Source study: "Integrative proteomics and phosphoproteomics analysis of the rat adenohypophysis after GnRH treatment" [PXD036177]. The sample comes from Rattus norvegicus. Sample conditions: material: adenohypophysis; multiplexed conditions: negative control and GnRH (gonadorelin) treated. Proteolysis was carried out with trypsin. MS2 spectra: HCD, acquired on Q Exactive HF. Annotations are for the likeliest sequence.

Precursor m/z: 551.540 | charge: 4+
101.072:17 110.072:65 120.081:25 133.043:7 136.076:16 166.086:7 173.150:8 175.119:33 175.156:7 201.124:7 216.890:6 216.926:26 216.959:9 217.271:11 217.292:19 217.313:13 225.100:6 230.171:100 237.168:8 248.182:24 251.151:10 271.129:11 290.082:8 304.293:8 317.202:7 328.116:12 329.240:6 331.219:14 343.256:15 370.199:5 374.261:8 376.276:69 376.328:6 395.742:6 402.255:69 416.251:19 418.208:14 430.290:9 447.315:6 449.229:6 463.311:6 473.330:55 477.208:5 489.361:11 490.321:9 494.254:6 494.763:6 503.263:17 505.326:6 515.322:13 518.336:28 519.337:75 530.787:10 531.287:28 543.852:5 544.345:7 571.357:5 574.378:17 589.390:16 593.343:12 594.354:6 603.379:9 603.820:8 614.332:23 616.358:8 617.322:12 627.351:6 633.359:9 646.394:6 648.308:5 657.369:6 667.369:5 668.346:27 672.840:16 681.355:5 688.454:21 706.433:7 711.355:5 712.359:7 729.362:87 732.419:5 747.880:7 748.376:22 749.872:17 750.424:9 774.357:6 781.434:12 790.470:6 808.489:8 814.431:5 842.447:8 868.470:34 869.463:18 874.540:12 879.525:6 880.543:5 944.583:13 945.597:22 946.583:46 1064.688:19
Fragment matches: 175.119: y1 +R | 418.208: y3 +QD | 531.287: y4 +L | 668.346: y5 +H | 781.434: y6 +L | 868.470: y7 +S | 503.263: y8^2+ +H | 617.322: y10^2+ +DL | 681.355: y11^2+ +Q | 331.219: b1 +[+229.1629]-T | 402.255: b2 +A | 614.332: b4 +PD | 729.362: b5 +D | 842.447: b6 +L | 494.254: y8-18^2+ | 672.840: y11-17^2+ | 711.355: b5-18 | 374.261: a2 | 328.116: internal PDD | 101.072: immonium Q | 110.072: immonium H | 230.171: intact tag
Peptide call: [+229.1629]-TAPDDLQDLHSLHLQDR (prob. 99%)
Modified residues: a TMT 6/10/11-plex tag on the N-terminus; Formula: C91[13C]4H152N27[15N]O32; Theoretical neutral mass: 2202.1232 Da; Backbone bonds with an ion: 13 of 16; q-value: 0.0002; Protein match: Calpain-5 (Capn5, Q8R4C0); Protein positions: 599-615; Measured neutral mass: 2202.131 Da; Residues whose order the peaks leave open: P3-D4, D8-L9, Q15-D16